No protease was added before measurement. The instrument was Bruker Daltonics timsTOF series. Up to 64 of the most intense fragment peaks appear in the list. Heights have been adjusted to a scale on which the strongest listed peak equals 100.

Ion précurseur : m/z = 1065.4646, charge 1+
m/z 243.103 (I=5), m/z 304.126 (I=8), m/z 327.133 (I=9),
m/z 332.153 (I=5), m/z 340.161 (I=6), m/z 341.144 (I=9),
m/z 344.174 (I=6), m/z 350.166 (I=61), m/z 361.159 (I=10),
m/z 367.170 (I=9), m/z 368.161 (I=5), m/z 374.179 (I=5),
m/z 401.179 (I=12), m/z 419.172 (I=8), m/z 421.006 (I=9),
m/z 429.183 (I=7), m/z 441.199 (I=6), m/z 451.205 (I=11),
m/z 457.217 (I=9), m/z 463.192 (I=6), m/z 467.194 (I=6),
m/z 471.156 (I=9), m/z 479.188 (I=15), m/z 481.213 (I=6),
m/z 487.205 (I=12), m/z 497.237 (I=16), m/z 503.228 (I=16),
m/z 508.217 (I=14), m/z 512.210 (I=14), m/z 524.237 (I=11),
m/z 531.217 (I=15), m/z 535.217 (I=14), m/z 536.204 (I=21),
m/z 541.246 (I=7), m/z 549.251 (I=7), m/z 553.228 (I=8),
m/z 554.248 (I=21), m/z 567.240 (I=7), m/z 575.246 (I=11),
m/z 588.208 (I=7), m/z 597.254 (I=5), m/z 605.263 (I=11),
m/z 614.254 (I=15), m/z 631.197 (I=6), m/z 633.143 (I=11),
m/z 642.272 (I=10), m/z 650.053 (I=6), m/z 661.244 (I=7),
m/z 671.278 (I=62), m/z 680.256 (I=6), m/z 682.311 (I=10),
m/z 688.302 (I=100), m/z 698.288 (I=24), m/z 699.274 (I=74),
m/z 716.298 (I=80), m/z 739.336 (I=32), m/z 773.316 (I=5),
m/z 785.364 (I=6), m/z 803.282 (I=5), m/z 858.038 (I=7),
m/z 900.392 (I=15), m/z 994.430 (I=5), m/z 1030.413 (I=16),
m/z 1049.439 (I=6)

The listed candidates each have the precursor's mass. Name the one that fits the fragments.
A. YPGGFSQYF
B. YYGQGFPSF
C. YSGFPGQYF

B fits best. Matched b and y fragment ions: 2 for A, 9 for B and 2 for C.

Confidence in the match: confident
Fragment annotation: 243.103 [GQG internal] | 327.133 [b2] | 332.153 [y3-H2O] | 350.166 [y3] | 497.237 [y4] | 512.210 [b4] | 554.248 [y5] | 682.311 [y6] | 688.302 [a6] | 698.288 [b6-H2O] | 699.274 [b6-NH3] | 716.298 [b6] | 739.336 [y7] | 900.392 [b8]